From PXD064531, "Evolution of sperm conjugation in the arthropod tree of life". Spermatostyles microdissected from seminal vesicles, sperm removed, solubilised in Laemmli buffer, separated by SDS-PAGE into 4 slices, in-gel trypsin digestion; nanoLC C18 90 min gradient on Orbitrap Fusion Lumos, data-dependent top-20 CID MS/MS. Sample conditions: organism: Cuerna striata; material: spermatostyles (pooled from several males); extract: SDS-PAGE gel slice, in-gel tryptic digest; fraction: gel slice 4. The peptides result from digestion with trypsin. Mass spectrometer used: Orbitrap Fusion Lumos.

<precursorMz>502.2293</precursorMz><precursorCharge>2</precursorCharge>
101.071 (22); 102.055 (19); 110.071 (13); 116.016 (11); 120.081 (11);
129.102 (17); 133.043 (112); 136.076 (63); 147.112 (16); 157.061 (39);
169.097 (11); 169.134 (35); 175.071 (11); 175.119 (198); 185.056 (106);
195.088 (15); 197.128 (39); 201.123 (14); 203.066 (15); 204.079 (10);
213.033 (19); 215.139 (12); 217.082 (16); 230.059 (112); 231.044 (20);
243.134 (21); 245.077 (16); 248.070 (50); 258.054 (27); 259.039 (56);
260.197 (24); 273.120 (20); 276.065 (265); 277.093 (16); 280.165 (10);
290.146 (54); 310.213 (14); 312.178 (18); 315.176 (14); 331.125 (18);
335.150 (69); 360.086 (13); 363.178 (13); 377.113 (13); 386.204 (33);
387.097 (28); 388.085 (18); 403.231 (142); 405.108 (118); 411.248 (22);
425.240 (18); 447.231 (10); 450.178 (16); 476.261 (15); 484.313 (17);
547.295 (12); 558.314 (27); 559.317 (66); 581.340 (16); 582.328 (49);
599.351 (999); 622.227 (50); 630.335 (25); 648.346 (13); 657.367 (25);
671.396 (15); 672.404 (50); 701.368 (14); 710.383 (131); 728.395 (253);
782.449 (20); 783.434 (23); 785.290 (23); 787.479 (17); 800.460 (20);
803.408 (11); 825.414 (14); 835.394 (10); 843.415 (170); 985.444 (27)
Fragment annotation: 102.055: imm(E); 133.043: a1; 169.134: int(PV-CO); 175.119: y1; 197.128: int(PV); 217.082: int(DE-CO); 245.077: int(DE); 248.070: a2; 258.054: b2-H2O; 273.120: y2-NH3; 276.065: b2; 290.146: y2; 310.213: int(PVL); 377.113: a3; 386.204: y3-NH3; 387.097: b3-H2O; 403.231: y3; 405.108: b3; 425.240: int(PVLD); 581.340: y5-H2O; 582.328: y5-NH3; 599.351: y5; 710.383: y6-H2O; 728.395: y6; 825.414: y7-H2O; 843.415: y7
Best hit: C[Carbamidomethyl]DEPVLDR
Conf.: 99%
Also possible: none in contention
Elemental formula: C40H66N12O16S
Calculated monoisotopic mass: 1002.4440 Da
Precursor error: +0.0 ppm
Matched intensity: 68%
Backbone bonds with an ion: 6 of 7
Stretches of unproven order: P4-V5